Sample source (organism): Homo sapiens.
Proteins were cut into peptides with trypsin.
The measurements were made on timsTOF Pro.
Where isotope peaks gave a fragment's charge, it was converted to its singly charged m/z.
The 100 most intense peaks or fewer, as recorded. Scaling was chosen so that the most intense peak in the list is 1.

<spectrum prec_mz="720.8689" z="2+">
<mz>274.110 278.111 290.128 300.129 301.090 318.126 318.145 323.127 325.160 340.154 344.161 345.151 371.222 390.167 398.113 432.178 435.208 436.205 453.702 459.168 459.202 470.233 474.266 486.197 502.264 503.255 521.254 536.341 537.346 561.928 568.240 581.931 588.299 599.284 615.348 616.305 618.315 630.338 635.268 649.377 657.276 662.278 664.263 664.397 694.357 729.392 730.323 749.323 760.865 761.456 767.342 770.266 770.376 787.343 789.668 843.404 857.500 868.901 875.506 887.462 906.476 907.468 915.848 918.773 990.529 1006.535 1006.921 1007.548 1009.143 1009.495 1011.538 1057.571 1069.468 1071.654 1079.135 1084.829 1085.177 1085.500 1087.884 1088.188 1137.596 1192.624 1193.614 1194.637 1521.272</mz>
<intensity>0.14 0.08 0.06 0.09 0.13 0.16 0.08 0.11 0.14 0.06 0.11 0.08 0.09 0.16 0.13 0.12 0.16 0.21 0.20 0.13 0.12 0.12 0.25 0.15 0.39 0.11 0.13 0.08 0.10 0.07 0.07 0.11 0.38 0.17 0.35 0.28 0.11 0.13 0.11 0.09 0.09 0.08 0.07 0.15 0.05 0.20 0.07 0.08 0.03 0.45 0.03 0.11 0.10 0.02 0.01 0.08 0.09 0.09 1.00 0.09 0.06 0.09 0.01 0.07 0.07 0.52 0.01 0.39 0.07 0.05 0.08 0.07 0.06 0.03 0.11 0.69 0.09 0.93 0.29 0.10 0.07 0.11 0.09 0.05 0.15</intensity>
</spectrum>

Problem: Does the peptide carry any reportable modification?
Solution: No.

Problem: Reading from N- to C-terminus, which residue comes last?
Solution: That is lysine (K).

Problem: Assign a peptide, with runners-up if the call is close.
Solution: TFWMNPQYLIK, confident, 99%

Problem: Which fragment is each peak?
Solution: 875.51 y7, 1006.54 y8, 761.46 y6, 502.26 internal-PQYL, 588.30 y9-NH3^2, 615.35 internal-PQYLI, 435.21 b3, 664.40 y5, 1192.62 y9, 536.34 y4, 662.28 b5-H2O

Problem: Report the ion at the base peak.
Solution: The peak at m/z 875.506 belongs to y7, i.e. the last 7 residues (NPQYLIK), charge 1+.

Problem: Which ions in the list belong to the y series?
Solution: y4, y5, y6, y7, y8 and y9.